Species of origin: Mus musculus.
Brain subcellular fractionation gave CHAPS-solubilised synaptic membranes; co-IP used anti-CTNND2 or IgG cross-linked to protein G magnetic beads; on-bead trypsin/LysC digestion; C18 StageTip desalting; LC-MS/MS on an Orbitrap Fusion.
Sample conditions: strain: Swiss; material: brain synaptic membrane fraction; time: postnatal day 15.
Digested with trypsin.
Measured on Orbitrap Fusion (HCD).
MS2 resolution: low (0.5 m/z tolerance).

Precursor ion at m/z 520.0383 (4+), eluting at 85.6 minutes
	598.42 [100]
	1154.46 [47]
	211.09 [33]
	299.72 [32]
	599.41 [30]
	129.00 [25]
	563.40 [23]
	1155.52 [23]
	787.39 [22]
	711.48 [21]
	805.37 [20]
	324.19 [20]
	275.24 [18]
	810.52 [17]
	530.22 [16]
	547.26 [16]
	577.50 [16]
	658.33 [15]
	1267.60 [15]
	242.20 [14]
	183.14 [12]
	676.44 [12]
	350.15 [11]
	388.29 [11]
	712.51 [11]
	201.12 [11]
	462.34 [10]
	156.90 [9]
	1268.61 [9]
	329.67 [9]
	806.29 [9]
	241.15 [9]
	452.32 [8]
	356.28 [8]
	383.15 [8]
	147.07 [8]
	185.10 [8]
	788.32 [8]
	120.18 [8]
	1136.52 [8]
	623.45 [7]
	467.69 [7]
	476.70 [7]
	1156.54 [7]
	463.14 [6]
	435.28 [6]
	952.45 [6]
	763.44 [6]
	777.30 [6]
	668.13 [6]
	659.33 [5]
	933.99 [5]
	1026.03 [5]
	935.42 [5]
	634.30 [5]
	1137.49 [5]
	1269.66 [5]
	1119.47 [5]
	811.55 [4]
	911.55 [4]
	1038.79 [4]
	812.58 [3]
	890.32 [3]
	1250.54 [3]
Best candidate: EDRFQEFSDIVIPLIKK [firm]
Mods: none
Chemical formula: C96H153N23O28
Error: -0.7 ppm
Intensity explained: 66%
Bonds covered: 12 of 16
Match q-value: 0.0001
From protein: Proteasome adapter and scaffold protein ECM29 (Ecpas, Q6PDI5)
Protein positions: 1643-1659
Protein's organism: Mus musculus
Observed mass: 2076.124 Da
Fragment matches:
147.07	y1
275.24	y2
388.29	y3
598.42	y5
299.72	y5^2
711.48	y6
356.28	y6^2
810.52	y7
462.34	y8^2
1038.79	y9
563.40	y10^2
201.12	b3^2
676.44	b5
805.37	b6
952.45	b7
476.70	b7^2
1154.46	b9
1267.60	b10
634.30	b10^2
383.15	b3-18
530.22	b4-18
658.33	b5-18
787.39	b6-18
935.42	b7-17
1136.52	b9-18
1250.54	b10-17
777.30	a6
120.18	immonium F
599.41	y5 isotope
712.51	y6 isotope
806.29	b6 isotope
811.55	y7 isotope
1155.52	b9 isotope
1268.61	b10 isotope